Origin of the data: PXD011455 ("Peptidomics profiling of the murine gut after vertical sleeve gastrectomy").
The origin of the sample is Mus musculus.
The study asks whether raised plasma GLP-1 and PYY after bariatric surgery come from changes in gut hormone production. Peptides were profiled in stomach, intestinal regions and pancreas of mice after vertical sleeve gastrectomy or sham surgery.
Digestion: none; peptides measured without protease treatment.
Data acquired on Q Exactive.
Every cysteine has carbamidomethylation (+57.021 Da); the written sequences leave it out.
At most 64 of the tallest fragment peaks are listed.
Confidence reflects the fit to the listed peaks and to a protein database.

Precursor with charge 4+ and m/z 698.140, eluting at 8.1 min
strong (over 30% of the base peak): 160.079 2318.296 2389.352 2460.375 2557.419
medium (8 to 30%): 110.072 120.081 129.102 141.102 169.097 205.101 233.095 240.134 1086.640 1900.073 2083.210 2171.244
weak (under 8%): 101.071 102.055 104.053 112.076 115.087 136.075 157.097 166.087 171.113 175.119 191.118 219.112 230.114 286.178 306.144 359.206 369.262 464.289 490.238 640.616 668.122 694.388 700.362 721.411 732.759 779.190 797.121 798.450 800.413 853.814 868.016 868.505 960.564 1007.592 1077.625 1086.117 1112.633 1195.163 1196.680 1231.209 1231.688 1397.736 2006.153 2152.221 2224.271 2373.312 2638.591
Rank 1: MTPAAFSALPRWKQQNIKKEKGLF (confidence 90%)
PTMs: none
Elemental formula: C129H205N35O32S
Calculated mass: 2788.5211 Da
Explained intensity: 73%
Cleavages seen: 9 of 23
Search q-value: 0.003
Source protein: Villin-1 (Vil1, Q62468)
Residues: 804-827
Residues the ladder does not order: M1-T2, S7-L9, P10-K18, K19-E20, K21-L23
Fragment annotation:
* 101.071 = imm Q
* 102.055 = imm E
* 104.053 = imm M
* 120.081 = imm F
* 141.102 = int. PA-CO
* 166.087 = y1
* 169.097 = int. PA
* 171.113 = int. GL
* 191.118 = int. AF-CO
* 205.101 = a2
* 219.112 = int. AF
* 233.095 = b2
* 240.134 = int. PAA
* 306.144 = int. AFS
* 464.289 = y4
* 721.411 = y6
* 797.121 = y20^3
* 1077.625 = y18-NH3^2
* 1086.117 = y18^2
* 1195.163 = y20^2
* 1900.073 = y15
* 2171.244 = y18
* 2318.296 = y19
* 2389.352 = y20
* 2460.375 = y21
* 2557.419 = y22